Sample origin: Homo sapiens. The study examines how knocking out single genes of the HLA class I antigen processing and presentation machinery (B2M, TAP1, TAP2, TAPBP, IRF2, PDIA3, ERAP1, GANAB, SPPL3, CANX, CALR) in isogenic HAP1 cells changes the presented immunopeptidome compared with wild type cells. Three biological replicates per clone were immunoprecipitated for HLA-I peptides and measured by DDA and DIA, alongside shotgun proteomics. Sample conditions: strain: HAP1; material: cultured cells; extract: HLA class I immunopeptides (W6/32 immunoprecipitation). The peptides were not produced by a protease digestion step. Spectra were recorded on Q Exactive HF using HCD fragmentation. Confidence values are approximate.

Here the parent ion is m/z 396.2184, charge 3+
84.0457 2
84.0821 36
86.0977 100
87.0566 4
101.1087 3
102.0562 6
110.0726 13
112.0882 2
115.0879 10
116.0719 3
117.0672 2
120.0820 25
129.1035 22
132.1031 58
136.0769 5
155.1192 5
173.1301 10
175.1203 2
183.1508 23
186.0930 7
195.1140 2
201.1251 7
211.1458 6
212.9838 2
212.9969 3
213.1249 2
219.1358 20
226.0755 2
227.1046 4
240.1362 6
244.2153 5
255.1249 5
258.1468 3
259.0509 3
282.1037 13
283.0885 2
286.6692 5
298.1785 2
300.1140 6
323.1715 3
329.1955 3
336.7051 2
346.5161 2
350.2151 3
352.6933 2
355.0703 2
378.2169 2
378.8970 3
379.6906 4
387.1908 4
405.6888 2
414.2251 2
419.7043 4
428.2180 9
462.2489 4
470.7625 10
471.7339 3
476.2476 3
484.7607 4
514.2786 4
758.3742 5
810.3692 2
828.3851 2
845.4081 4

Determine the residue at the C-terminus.
Leucine or isoleucine, i.e. L/I.

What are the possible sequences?
* KEEKNEPLSL	99%

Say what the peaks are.
y1: 132.1031
y2: 219.1358
b2: 258.1468
b3: 387.1908
b6: 758.3742
b6²⁺: 379.6906
b7²⁺: 428.2180
b8²⁺: 484.7607
y2-H2O: 201.1251
b2-H2O: 240.1362
b7-NH3²⁺: 419.7043
b8-NH3²⁺: 476.2476
a1: 101.1087
internal PL-CO: 183.1508
internal PL: 211.1458
internal EP: 227.1046
internal PLS: 298.1785
immonium E-H2O: 84.0457
immonium K-NH3: 84.0821
immonium L/I: 86.0977
immonium N: 87.0566
immonium E: 102.0562

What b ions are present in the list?
b2, b3, b6, b7 and b8.